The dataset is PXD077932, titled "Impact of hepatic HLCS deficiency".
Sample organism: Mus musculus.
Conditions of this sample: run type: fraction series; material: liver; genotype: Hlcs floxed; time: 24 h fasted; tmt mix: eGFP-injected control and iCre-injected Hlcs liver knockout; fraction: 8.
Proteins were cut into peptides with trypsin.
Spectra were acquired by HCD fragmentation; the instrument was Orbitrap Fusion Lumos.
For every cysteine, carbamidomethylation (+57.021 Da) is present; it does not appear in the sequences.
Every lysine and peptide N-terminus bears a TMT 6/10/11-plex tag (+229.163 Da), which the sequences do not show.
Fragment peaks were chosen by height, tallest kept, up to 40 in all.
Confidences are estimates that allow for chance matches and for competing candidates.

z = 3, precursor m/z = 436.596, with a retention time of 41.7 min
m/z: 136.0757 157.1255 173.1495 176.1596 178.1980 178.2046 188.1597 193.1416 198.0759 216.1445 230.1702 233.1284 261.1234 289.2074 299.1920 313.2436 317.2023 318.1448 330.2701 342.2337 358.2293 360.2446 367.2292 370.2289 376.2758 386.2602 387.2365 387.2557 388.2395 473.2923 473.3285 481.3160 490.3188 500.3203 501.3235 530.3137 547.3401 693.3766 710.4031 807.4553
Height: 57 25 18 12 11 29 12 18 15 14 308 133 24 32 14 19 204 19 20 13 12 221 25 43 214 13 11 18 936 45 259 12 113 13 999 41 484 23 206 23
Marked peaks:
ion	m/z
y1	376.2758
y2	490.3188
y3	547.3401
y4	710.4031
y5	807.4553
b1	317.2023
b2	388.2395
b3	501.3235
y2-NH3	473.2923
y3-NH3	530.3137
y4-NH3	693.3766
b2-H2O	370.2289
a1	289.2074
a2	360.2446
a3	473.3285
PY-CO internal	233.1284
PY internal	261.1234
PYG internal	318.1448
immonium Y	136.0757
whole tag	230.1702
Likeliest peptide: SAIPYGNK
Conf.: 99%
Mods: only the fixed ones
Share of listed intensity explained: 93%
Bonds covered: 7 of 7
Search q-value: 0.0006
Protein match: Kynurenine 3-monooxygenase (Kmo, Q91WN4)
Protein positions: 95-102
Residues the ladder does not order: none